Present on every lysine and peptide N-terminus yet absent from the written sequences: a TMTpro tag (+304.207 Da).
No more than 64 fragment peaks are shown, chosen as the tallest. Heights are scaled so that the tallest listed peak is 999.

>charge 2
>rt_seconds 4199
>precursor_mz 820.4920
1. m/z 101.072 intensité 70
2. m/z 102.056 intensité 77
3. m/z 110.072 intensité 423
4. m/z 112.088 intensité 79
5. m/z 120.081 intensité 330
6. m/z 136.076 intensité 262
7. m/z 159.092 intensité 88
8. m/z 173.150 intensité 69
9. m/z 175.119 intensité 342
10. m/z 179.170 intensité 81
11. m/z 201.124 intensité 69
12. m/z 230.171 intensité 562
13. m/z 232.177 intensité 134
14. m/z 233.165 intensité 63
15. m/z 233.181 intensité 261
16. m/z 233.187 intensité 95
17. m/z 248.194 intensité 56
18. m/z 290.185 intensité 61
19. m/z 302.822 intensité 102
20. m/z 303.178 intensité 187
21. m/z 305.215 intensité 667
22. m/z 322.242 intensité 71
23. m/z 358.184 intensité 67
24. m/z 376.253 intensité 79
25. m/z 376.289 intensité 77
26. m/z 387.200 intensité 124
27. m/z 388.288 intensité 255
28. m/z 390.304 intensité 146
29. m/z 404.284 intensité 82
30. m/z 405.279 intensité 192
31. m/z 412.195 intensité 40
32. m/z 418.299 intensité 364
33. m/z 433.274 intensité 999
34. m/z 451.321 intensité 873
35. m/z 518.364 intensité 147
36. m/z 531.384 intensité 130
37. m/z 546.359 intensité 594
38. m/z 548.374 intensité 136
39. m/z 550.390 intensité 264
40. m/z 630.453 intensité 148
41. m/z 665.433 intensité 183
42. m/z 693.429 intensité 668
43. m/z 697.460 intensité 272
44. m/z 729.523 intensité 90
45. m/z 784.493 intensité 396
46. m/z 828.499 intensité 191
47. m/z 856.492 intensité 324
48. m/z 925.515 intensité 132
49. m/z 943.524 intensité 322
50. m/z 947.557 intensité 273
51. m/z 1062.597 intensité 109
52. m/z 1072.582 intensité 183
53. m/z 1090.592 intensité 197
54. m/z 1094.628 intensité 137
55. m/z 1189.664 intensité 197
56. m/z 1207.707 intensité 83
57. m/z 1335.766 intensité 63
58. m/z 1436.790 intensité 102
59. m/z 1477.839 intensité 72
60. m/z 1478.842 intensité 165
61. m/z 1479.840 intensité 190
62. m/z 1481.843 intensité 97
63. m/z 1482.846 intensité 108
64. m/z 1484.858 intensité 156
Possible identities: {"QLFYSFVK": "99%"}
PTMs: only the fixed ones | Calculated monoisotopic mass: 1638.9631 Da | Error: +3.9 ppm | Taxon: Mus musculus | Precursor neutral mass: 1638.969 Da | Stretches of unproven order: none
Identified fragments: 451.32 -> y1; 550.39 -> y2; 697.46 -> y3; 784.49 -> y4; 947.56 -> y5; 1094.63 -> y6; 1207.71 -> y7; 433.27 -> b1; 546.36 -> b2; 693.43 -> b3; 856.49 -> b4; 943.52 -> b5; 1090.59 -> b6; 1189.66 -> b7; 925.52 -> b5-H2O; 1072.58 -> b6-H2O; 405.28 -> a1; 518.36 -> a2; 665.43 -> a3; 828.50 -> a4; 1062.60 -> a6; 101.07 -> immonium Q; 120.08 -> immonium F; 136.08 -> immonium Y; 305.22 -> tag ion

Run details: The sample derives from Mus musculus. Sample details: run type: fraction series; material: liver; fraction: 22. The protease used was trypsin. Spectra from Orbitrap Exploris 480, fragmentation method HCD.